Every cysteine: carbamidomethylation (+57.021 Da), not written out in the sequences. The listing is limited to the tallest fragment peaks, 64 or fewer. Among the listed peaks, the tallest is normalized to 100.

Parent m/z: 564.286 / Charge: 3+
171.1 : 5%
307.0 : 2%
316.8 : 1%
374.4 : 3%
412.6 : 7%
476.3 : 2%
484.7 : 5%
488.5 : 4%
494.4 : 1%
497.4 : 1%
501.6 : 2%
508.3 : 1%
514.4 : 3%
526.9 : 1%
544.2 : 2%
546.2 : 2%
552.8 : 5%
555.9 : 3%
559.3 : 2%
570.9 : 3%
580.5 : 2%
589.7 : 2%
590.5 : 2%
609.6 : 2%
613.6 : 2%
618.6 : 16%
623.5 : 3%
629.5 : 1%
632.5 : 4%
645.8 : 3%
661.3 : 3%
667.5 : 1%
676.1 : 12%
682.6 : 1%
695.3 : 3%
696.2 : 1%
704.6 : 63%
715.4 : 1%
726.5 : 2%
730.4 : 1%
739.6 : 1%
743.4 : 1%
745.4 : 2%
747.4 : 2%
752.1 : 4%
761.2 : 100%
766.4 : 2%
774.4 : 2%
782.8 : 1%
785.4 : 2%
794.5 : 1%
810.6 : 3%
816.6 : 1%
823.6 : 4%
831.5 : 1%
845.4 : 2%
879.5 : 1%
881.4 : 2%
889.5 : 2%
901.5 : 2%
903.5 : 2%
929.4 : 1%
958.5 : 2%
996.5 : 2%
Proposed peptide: AVLGDMELDDTLSRR (prob. 0.50); or AVIGDMELDDTLSRR (prob. 0.50)
Fragment assignments (first sequence): b2 = 171.1, y6 2+ = 374.4, y8 2+ = 488.5, y4-NH3 = 514.4, y9 2+ = 552.8, a6 = 559.3, y10 2+ = 618.6, y5 = 632.5, y11 2+ = 676.1, y12 2+ = 704.6, y6 = 747.4, y13 2+ = 761.2, y14 2+ = 810.6

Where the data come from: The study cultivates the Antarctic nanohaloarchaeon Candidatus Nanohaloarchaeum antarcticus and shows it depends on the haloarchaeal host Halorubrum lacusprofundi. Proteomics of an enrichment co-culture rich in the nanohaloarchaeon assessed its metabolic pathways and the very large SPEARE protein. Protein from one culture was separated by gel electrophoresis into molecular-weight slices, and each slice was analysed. Sample conditions: run type: fraction series; organism: Candidatus Nanohaloarchaeum antarcticus with Halorubrum lacusprofundi (enrichment co-culture); material: cells (whole cell protein extract); extract: SDS-PAGE gel slice, in-gel trypsin digest; fraction: gel slice 52-95 kDa. Protease used: trypsin. Instrument of acquisition: Orbitrap Fusion Lumos. Fragment m/z values are accurate only to about 0.5.